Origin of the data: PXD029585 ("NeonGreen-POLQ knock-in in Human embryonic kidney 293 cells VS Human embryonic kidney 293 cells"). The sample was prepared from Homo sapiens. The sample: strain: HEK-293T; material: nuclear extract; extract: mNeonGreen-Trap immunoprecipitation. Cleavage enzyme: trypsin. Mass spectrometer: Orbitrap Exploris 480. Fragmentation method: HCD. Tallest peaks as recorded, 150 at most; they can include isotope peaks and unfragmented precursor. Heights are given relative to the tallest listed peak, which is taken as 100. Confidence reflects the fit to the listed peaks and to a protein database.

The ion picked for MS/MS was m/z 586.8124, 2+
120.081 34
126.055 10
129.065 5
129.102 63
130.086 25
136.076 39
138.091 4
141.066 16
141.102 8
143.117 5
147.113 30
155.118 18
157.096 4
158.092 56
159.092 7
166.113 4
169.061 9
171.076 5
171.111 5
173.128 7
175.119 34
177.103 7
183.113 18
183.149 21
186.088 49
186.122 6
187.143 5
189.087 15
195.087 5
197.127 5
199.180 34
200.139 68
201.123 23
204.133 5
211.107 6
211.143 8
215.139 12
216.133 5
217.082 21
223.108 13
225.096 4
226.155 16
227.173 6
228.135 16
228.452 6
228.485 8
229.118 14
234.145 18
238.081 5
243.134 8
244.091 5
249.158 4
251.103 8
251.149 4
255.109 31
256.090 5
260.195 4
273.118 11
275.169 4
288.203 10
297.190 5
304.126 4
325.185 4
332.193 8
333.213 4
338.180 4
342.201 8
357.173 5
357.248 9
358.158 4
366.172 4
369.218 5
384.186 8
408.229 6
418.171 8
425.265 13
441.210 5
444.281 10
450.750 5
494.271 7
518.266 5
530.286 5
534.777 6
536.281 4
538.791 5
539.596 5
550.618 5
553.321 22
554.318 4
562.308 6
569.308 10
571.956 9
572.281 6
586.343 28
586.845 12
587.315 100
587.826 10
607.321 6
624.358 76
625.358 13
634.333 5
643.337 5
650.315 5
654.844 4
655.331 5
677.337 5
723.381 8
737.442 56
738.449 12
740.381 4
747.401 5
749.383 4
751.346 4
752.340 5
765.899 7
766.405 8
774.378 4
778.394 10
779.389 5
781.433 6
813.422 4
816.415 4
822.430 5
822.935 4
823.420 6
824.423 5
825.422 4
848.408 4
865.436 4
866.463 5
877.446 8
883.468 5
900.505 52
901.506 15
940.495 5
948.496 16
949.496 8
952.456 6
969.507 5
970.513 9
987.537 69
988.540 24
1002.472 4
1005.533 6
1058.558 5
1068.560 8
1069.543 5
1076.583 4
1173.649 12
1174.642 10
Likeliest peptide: NASYLAQHLR 99%
Molecular formula: C51H81N17O15
Bonds covered: 8 of 9
Protein match: Zinc finger protein 362 (ZNF362, Q5T0B9)
Taxon: Homo sapiens
Measured neutral mass: 1171.610 Da
Peptide ends: one end was not made by the enzyme
Order not fixed by the main ion series: N1-A2
Peak labels: {"175.119": "y1", "288.203": "y2", "425.265": "y3", "553.321": "y4", "624.358": "y5", "737.442": "y6", "900.505": "y7", "987.537": "y8", "494.271": "y8++", "186.088": "b2", "273.118": "b3", "970.513": "y8-NH3", "169.061": "b2-NH3", "255.109": "b3-H2O", "256.090": "b3-NH3", "418.171": "b4-H2O", "158.092": "a2", "223.108": "int SY-CO", "251.103": "int SY", "251.149": "int HL", "136.076": "imm Y", "625.358": "y5 13C", "738.449": "y6 13C", "901.506": "y7 13C", "988.540": "y8 13C"}